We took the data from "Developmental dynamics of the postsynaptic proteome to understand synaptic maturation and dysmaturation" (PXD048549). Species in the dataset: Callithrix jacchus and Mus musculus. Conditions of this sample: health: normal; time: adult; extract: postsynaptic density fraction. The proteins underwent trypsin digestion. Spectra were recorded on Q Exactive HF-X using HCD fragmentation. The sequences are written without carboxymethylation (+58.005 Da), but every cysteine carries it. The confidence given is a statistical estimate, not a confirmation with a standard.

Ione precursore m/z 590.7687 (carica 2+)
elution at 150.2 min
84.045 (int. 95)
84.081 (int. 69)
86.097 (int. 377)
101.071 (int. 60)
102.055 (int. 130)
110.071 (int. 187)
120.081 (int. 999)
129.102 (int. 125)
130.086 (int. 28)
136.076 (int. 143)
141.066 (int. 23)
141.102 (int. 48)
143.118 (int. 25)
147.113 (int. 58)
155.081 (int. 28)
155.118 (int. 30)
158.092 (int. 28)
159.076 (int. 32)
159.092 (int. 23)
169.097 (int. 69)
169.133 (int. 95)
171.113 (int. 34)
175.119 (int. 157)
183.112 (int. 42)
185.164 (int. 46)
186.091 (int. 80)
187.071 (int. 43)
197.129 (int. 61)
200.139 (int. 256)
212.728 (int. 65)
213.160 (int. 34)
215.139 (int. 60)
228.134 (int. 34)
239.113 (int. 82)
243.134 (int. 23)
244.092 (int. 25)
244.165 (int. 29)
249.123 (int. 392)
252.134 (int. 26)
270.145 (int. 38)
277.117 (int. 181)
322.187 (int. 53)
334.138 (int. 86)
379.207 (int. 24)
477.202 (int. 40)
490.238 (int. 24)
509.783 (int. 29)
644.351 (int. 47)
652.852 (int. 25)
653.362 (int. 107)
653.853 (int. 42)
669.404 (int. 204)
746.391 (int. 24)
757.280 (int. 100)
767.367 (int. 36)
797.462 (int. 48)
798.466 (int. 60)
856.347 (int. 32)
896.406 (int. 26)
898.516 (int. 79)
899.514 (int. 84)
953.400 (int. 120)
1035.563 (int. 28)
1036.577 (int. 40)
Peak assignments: y1 +R at 175.119, y5 at 757.280, y6 +V at 856.347, y7 +P at 953.400, y7(2+) at 477.202, b2 +NI at 228.134, y1-17 at 158.092, a2 at 200.139, immonium E-18 at 84.045, immonium L/I at 86.097, immonium E at 102.055, immonium Y at 136.076
Possible peptides:
- NIPVYECER (0.98)
Matched intensity: 26%
Cleavages seen: 4 of 8
Order not fixed by the main ion series: N1-I2, Y5-E8
Probably co-isolated: FEGEPATHTQPGVQLR [z=3] - b2 at 277.117, b3 at 334.138, y6 at 669.404, y7 at 797.462, y9 at 1035.563